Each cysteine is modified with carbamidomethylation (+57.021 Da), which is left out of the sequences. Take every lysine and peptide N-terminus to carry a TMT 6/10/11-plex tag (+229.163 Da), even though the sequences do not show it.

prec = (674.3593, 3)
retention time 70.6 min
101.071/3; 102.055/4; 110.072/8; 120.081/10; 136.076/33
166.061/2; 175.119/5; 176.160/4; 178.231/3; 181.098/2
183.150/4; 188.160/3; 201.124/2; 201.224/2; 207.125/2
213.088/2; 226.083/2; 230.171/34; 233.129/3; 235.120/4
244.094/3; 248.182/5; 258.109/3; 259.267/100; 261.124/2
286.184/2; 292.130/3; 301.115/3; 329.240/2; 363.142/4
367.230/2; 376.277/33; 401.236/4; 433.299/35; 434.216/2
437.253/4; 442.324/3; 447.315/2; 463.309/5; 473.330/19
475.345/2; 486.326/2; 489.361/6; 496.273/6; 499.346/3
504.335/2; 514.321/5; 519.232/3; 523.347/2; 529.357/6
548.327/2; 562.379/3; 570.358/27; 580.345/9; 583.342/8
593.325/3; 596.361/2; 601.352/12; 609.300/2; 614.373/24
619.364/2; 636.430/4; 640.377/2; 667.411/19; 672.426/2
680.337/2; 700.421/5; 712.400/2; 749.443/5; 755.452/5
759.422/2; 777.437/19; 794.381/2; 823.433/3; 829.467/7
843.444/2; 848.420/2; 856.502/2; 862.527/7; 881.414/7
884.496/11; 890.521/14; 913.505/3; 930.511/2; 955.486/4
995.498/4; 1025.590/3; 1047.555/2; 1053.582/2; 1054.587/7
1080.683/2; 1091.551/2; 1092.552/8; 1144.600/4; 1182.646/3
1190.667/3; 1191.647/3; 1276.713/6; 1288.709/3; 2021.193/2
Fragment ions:
175.119: y1
437.253: y3
609.300: y5
680.337: y6
794.381: y7
881.414: y8
1091.551: y10
401.236: b2
514.321: b3
601.352: b4
700.421: b5
829.467: b6
930.511: b7
583.342: b4-H2O
486.326: a3
672.426: a5
102.055: imm(E)
136.076: imm(Y)
230.171: tag ion
Best candidate: GNLSVETPLSNAGDYVR
Estimated probability: 90%
PTMs: only the fixed ones; Elemental formula: C84[13C]4H142N23[15N]O30; Theoretical neutral mass: 2020.0428 Da; Precursor mass error: +6.5 ppm; Bond coverage: 12 of 16; Protein match: Uncharacterized protein YcgI (ycgI, O31473); Protein positions: 148-164; Neutral mass: 2020.056 Da; Stretches of unproven order: G1-N2, P8-L9, G13-D14, Y15-V16

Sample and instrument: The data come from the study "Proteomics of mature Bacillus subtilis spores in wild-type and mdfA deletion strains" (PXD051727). Source organism: Bacillus subtilis PY79. Experimental condition: strain: PY79; material: mature spores; extract: high pH reversed-phase peptide fraction; fraction: 3. Proteins were subjected to digestion with trypsin. Data acquired on Orbitrap Fusion.